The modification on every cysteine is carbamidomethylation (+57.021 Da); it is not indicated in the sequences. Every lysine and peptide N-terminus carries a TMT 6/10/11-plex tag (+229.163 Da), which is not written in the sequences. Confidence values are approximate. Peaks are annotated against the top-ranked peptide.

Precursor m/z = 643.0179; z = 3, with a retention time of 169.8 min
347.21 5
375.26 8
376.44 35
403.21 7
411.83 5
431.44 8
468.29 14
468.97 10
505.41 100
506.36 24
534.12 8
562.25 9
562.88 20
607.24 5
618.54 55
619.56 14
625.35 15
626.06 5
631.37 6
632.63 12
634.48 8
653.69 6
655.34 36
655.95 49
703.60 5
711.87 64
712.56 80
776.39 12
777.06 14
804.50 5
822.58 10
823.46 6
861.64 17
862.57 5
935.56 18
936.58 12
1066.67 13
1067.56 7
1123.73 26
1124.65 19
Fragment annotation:
y1	376.44
b5^2+	411.83
y5^2+	431.44
b6^2+	468.29
y2	505.41
y2 13C	506.36
b7^2+	534.12
b8^2+	562.25
y3	618.54
y3 13C	619.56
b9^2+	655.34
b10^2+	711.87
b11^2+	776.39
b5	822.58
b5 13C	823.46
y5	861.64
y5 13C	862.57
b6	935.56
b6 13C	936.58
b7	1066.67
b7 13C	1067.56
b8	1123.73
b8 13C	1124.65
Top candidate: TVDYNIMGWLEK (almost certain)
Formula: C83[13C]8H141N17[15N]2O24S
Theoretical neutral mass: 1926.0327 Da
Error: -0.4 ppm
Bonds covered: 7 of 11
Source protein: Myosin-6 (Myh6, Q02566)
Species: Mus musculus
Precursor neutral mass: 1926.032 Da
Order taken from the database: T1-N5

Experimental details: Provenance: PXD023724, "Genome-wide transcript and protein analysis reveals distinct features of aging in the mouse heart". The sample originates from Mus musculus. Recorded for this sample: strain: Diversity Outbred; material: heart; mixed in run: 10 mice of ages 6, 12 and 18 months, both sexes. The enzyme used for digestion was trypsin. Instrument: Orbitrap Fusion; fragmentation: CID. MS2 resolution: low (0.5 m/z tolerance).